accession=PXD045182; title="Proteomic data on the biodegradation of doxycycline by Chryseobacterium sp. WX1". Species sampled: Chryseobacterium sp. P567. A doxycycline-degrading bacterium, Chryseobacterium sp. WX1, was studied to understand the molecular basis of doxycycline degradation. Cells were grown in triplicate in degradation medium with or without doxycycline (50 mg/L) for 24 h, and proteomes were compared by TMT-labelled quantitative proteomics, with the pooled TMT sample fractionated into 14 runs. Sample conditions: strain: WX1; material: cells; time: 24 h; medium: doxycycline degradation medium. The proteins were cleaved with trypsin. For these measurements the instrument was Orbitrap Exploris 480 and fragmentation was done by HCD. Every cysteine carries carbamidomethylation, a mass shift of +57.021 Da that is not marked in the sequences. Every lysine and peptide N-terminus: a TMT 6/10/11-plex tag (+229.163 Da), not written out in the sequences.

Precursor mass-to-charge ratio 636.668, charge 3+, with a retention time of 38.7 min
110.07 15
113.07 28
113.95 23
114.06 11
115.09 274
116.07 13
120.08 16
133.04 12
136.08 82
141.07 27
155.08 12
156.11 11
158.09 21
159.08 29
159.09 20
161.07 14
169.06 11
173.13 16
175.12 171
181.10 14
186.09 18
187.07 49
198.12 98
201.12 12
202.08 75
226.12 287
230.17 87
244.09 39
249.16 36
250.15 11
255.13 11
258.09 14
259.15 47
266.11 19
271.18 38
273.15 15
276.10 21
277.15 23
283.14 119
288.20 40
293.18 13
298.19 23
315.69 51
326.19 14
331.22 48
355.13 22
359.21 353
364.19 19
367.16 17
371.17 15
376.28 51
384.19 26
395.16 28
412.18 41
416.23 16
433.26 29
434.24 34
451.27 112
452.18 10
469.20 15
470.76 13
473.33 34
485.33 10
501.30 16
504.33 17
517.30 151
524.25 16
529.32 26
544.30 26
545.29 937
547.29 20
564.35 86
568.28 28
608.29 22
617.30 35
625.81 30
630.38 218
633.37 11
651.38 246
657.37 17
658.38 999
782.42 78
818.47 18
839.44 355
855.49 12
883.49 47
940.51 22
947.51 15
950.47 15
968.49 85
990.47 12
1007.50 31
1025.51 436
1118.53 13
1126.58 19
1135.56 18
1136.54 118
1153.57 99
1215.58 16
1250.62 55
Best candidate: EWIPQGEGMSLYIR
Est. probability: 0.99
PTMs: only the fixed ones | Molecular formula: C84[13C]4H135N20[15N]O24S | Monoisotopic mass: 1906.9814 Da | Intensity explained: 83% | Bonds covered: 13 of 13 | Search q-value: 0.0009 | Protein match: Branched-chain-amino-acid aminotransferase (EU348_21215, A0A411DT64) | Residues: 121-134 | Residues the ladder does not order: none
Peak annotations: 136.08 (immonium Y) | 158.09 (y1-NH3) | 159.08 (internal GE-CO) | 159.09 (immonium W) | 169.06 (internal GE-H2O) | 173.13 (internal SL-CO) | 175.12 (y1) | 186.09 (internal QG) | 187.07 (internal GE) | 198.12 (internal PQ-CO) | 201.12 (internal SL) | 226.12 (internal PQ) | 230.17 (cleaved tag) | 244.09 (internal GEG) | 249.16 (internal LY-CO) | 258.09 (internal GMS-H2O) | 271.18 (y2-NH3) | 276.10 (internal GMS) | 277.15 (internal LY) | 283.14 (internal PQG) | 288.20 (y2) | 331.22 (a1) | 359.21 (b1) | 364.19 (internal SLY) | 412.18 (internal PQGE) | 434.24 (y3-NH3) | 451.27 (y3) | 469.20 (internal PQGEG) | 517.30 (a2) | 545.29 (b2) | 564.35 (y4) | 568.28 (y10-H2O^2) | 617.30 (y11-NH3^2) | 625.81 (y11^2) | 630.38 (a3) | 633.37 (y5-H2O) | 651.38 (y5) | 658.38 (b3) | 782.42 (y6) | 839.44 (y7) | 855.49 (a5) | 883.49 (b5) | 940.51 (b6) | 950.47 (y8-H2O) | 968.49 (y8) | 1007.50 (y9-H2O) | 1025.51 (y9) | 1126.58 (b8) | 1135.56 (y10-H2O) | 1136.54 (y10-NH3) | 1153.57 (y10) | 1250.62 (y11)